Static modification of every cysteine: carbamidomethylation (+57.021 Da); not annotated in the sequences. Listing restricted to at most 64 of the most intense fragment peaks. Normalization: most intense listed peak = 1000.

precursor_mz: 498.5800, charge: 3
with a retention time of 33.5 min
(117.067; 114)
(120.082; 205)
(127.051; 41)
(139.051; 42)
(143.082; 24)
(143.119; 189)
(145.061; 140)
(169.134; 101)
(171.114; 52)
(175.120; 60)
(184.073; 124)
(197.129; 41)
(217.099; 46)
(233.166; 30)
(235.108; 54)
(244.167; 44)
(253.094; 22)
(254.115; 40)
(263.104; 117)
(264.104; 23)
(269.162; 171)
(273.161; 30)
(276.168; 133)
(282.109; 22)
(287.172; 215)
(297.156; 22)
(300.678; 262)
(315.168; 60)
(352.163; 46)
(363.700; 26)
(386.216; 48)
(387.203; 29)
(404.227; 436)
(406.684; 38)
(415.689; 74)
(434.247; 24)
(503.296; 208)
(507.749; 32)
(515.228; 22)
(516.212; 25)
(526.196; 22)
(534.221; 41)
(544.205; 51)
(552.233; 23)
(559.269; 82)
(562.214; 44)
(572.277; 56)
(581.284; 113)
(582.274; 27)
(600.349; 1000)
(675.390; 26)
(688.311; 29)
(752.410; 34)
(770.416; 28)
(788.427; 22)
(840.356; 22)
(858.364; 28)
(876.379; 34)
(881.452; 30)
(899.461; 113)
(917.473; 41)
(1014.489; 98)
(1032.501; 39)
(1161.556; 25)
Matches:
1. GSGIFDESTPVQTR (confidence 99%)
Modified residues: none | Molecular formula: C63H100N18O24 | Mass error: +1.6 ppm | Share of listed intensity explained: 77% | From protein: Jupiter microtubule associated homolog 2 (JPT2, Q9H910) | Location: 68-81 | Protein's organism: Homo sapiens | Observed mass: 1492.718 Da
Identified fragments: 117.067 [a_2], 120.082 [imm F], 127.051 [b_2-H2O], 143.119 [int(GI-CO)], 145.061 [b_2], 169.134 [int(PV-CO)], 171.114 [int(GI)], 175.120 [y_1], 184.073 [b_3-H2O], 197.129 [int(PV)], 235.108 [int(FD-CO)], 263.104 [int(FD)], 276.168 [y_2], 287.172 [a_4], 297.156 [b_4-H2O], 300.678 [y_5++], 315.168 [b_4], 386.216 [y_3-H2O], 387.203 [y_3-NH3], 404.227 [y_3], 503.296 [y_4], 507.749 [y_9-H2O++], 581.284 [y_10-H2O++], 600.349 [y_5], 770.416 [y_7-H2O], 788.427 [y_7], 876.379 [b_9-H2O], 899.461 [y_8-H2O], 917.473 [y_8], 1014.489 [y_9-H2O], 1032.501 [y_9], 1161.556 [y_10-H2O]

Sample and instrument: Taxon: Homo sapiens. The digest was prepared with trypsin. Precursors were fragmented using HCD.